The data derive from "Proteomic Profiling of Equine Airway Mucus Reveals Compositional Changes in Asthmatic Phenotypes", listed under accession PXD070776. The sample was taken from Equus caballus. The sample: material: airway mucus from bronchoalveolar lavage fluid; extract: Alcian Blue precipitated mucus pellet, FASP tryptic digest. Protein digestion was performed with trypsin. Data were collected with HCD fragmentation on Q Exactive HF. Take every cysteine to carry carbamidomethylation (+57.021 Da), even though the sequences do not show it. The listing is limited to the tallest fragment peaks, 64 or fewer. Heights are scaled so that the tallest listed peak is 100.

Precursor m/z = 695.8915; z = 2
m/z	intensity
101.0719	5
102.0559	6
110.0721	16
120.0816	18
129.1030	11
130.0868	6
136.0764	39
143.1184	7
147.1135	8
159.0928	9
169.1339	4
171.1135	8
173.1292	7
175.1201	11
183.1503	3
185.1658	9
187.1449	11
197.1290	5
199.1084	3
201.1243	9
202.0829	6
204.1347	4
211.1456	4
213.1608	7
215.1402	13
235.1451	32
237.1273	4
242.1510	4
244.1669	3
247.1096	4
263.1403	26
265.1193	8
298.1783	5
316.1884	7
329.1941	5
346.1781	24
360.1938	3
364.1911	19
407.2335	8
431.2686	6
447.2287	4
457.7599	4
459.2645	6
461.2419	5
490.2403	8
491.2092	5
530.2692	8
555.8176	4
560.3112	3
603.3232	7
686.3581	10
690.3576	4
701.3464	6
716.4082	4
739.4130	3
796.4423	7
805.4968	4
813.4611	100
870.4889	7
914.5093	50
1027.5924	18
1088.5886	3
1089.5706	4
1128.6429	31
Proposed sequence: VYTITPLLSNNR
Estimated probability: 0.99
Mods: none
Chemical formula: C62H103N17O19
Theoretical neutral mass: 1389.7616 Da
Error: +4.9 ppm
Backbone bonds with an ion: 8 of 11
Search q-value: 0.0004
Organism: Equus caballus
Annotation:
y7	813.46
y8	914.51
imm Y	136.08
a2	235.15
y10	1128.64
b2	263.14
b3-H2O	346.18
b3	364.19
y9	1027.59
internal-TI	215.14
internal-TI-CO	187.14
y1	175.12
internal-LS	201.12
y7^2+	407.23
internal-YT	265.12
internal-TP-CO	171.11
y4	490.24
internal-LS-CO	173.13
y5	603.32
y7-NH3	796.44
internal-TIT	316.19
internal-SN	202.08
b4-H2O	459.26
internal-TIT-H2O	298.18
internal-TI-H2O	197.13
internal-PL	211.15
y6	716.41
y8^2+	457.76
y10-H2O^2+	555.82
internal-YT-H2O	247.11
b5-H2O	560.31
internal-TP	199.11
internal-PL-CO	183.15